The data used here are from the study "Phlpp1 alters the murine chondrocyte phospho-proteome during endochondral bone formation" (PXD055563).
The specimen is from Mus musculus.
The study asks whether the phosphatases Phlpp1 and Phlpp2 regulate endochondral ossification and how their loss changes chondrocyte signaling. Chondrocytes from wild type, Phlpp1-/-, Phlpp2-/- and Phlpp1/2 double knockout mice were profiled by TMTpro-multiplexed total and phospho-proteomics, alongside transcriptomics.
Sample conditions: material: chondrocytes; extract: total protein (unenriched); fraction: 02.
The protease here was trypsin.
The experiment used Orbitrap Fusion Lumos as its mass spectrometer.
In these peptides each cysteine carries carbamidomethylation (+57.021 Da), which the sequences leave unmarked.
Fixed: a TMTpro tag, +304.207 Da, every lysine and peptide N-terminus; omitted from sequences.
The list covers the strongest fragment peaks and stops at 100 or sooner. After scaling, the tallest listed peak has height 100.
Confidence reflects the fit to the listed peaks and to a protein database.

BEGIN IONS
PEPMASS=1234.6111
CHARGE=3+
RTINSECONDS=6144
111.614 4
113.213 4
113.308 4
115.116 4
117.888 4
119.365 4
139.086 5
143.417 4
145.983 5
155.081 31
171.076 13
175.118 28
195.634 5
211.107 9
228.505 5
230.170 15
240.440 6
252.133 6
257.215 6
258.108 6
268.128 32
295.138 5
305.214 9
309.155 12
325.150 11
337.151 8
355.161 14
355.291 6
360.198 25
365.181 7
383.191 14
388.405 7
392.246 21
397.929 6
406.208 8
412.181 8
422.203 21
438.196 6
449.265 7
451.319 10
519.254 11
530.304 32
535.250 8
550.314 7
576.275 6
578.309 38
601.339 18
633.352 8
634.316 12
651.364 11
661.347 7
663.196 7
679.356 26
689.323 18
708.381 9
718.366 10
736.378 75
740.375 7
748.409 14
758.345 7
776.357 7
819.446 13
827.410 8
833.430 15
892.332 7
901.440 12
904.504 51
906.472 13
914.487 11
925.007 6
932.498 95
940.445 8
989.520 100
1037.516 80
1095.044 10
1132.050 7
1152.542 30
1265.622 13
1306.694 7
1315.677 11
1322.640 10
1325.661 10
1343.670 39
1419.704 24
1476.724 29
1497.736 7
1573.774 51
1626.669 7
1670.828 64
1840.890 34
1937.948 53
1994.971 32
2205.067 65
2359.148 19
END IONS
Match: SGETGPVGPP[+15.9949]GSPGP[+15.9949]PGPP[+15.9949]GPPGPGIDMSAFAGLGQR, 30%; or SGETGPVGP[+15.9949]PGSPGPP[+15.9949]GPP[+15.9949]GPPGPGIDMSAFAGLGQR, 30%; or SGETGPVGP[+15.9949]PGSP[+15.9949]GPPGPP[+15.9949]GPPGPGIDMSAFAGLGQR, 15%
Localization is not certain.
Labelled peaks for the leading candidate: 155.08 = internal GP; 171.08 = internal P[+15.9949]G; 175.12 = y1; 211.11 = internal PP[+15.9949]; 252.13 = internal PGP; 258.11 = internal P[+15.9949]GS; 268.13 = internal GPP[+15.9949]; 305.21 = tag ion; 309.16 = internal GPPG; 325.15 = internal GPP[+15.9949]G; 355.16 = internal PP[+15.9949]GS; 360.20 = y3; 365.18 = internal PGP[+15.9949]P; 383.19 = internal PGID; 392.25 = b1; 406.21 = internal PPGPG; 412.18 = internal P[+15.9949]GSPG; 422.20 = internal PGP[+15.9949]PG; 449.27 = b2; 519.25 = internal PGP[+15.9949]PGP; 530.30 = y5; 535.25 = internal P[+15.9949]PGPP[+15.9949]G; 550.31 = a3; 578.31 = b3; 601.34 = y6; 651.36 = a4; 661.35 = b4-H2O; 679.36 = b4; 708.38 = a5; 718.37 = b5-H2O; 736.38 = b5; 748.41 = y7; 819.45 = y8; 827.41 = y17-NH3(2+); 833.43 = b6; 904.50 = a7; 906.47 = y9; 914.49 = b7-H2O; 932.50 = b7; 989.52 = b8; 1037.52 = y10; 1152.54 = y11; 1265.62 = y12; 1315.68 = a12; 1322.64 = y13; 1325.66 = b12-H2O; 1343.67 = b12; 1419.70 = y14; 1476.72 = y15; 1497.74 = b14; 1573.77 = y16; 1670.83 = y17; 1840.89 = y19; 1937.95 = y20; 1994.97 = y21; 2205.07 = y23; 2359.15 = y25